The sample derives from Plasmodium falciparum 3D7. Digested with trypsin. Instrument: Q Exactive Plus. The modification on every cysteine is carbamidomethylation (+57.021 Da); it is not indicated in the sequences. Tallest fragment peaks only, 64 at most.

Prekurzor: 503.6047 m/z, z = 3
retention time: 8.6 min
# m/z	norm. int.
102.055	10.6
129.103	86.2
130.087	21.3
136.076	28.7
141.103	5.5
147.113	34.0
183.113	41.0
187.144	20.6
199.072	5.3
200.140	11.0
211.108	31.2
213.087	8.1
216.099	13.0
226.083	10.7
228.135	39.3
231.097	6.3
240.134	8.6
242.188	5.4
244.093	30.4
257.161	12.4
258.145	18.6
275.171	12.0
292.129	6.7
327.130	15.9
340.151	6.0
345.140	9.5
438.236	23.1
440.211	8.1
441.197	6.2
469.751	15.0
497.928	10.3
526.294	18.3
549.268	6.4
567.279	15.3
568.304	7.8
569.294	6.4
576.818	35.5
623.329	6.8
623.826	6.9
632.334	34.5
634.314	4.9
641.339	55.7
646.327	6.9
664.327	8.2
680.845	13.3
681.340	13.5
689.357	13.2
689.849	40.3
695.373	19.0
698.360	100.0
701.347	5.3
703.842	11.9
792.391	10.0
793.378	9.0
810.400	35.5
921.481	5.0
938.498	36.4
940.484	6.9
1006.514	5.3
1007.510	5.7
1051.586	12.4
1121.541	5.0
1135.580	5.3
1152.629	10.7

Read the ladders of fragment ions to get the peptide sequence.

Precursor: m/z 503.6047; charge: 3+; neutral mass: 1507.792 Da.

y ladder from the C-terminus, baseline water + proton = 19.018:
y1 147.113: +128.095 = K
y2 275.171: +128.058 = Q
y3 438.236: +163.065 = Y
y4 567.279: +129.043 = E
y5 695.373: +128.094 = K
y6 810.400: +115.027 = D
y7 938.498: +128.098 = K
y8 1051.586: +113.088 = L/I
y9 1152.629: +101.043 = T
What is left from the last y ion to MH+: 356.17 = residues left unassigned

Result: [356.17 Da]TLKDKEYQK, incomplete where a mass is shown. Any L could be I.

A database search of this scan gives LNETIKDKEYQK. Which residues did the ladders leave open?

LNE weighs 356.170, for the gap of 356.17.
Whole peptide: calculated 1507.788 Da, measured 1507.792.

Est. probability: 99%
Ions assigned: 102.055 E immonium, 129.103 y1-18, 130.087 y1-17, 136.076 Y immonium, 147.113 y1, 200.140 a2, 211.108 b2-17, 213.087 internal-ET-18, 216.099 internal-NE-28, 226.083 internal-NE-18, 228.135 b2, 231.097 internal-ET, 242.188 internal-IK, 244.093 internal-NE, 257.161 y2-18, 258.145 y2-17, 275.171 y2, 292.129 internal-YQ, 327.130 internal-NET-18, 340.151 b3-17, 345.140 internal-NET, 438.236 y3, 440.211 b4-18, 441.197 b4-17, 469.751 y7^2, 497.928 p-17^3, 526.294 y8^2, 549.268 y4-18, 567.279 y4, 568.304 y9-17^2, 576.818 y9^2, 632.334 y10-18^2, 641.339 y10^2, 689.357 y11-18^2, 689.849 y11-17^2, 695.373 y5, 698.360 y11^2, 792.391 y6-18, 793.378 y6-17, 810.400 y6, 938.498 y7, 1051.586 y8, 1152.629 y9